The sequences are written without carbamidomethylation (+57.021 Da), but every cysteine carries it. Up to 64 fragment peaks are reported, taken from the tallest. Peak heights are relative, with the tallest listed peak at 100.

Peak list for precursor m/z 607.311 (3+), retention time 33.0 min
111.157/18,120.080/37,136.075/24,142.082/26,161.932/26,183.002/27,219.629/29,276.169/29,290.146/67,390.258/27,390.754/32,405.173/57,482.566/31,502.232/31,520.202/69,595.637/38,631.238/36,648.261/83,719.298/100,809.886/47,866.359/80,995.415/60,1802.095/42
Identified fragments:
y2+ +DR 290.146
y3+ +D 405.173
y4+ +D 520.202
y5+ +Q 648.261
y6+ +A 719.298
y7+ +F 866.359
y8+ +E 995.415
y5-NH3+ 631.238
b2-H2O++ 120.080
Proposed peptide: QKVKELVEFAQDDDR
Reliability: 99%
Next best: none
Modifications: none; Formula: C78H126N22O28; Monoisotopic mass: 1818.9112 Da; Explained intensity: 58%; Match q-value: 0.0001; Protein: Clathrin interactor 1 (CLINT1, Q14677); Position in protein: 130-144; Taxon: Homo sapiens

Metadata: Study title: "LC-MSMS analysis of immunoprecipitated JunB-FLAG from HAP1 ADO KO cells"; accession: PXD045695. Taxon: Homo sapiens. The sample: strain: HAP1; material: cells; genotype: ADO knockout, transfected with JUNB-FLAG plasmid; health: chronic myelogenous leukemia derived cell line; treatment: non-targeting control siRNA; dose: 25 nM siRNA; medium: IMDM; extract: JUNB-FLAG immunoprecipitation (Flag-Trap), Arg-C digest. Acquisition: HCD on Orbitrap Eclipse.